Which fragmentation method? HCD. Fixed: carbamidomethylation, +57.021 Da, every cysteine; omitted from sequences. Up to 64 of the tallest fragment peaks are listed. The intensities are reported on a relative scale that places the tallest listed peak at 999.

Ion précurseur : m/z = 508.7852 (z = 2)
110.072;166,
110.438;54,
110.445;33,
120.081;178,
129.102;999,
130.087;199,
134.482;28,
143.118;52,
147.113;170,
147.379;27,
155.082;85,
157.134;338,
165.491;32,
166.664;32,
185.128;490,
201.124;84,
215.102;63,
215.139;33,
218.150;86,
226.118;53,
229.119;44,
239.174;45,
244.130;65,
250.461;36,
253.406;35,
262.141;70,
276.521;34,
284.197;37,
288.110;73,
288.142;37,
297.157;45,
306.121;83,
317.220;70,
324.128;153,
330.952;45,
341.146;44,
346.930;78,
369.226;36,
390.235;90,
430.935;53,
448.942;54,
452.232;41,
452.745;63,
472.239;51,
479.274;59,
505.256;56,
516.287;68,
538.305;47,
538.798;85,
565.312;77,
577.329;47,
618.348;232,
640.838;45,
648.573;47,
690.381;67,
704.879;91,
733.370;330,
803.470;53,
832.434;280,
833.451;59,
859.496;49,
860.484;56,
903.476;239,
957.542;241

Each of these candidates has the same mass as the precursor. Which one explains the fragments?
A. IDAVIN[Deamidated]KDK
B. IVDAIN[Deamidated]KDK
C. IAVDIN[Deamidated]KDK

C - IAVDIN[Deamidated]KDK. Matched ions (b and y): 7 for A, 6 for B and 10 for C.

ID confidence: very high, 99%
Peak labels: [(129.102, "y1-H2O"), (130.087, "y1-NH3"), (147.113, "y1"), (157.134, "a2"), (185.128, "b2"), (244.130, "y2-H2O"), (262.141, "y2"), (284.197, "b3"), (390.235, "y3"), (472.239, "int(DIN[Deamidated]K)"), (505.256, "y4"), (618.348, "y5"), (733.370, "y6"), (832.434, "y7"), (903.476, "y8")]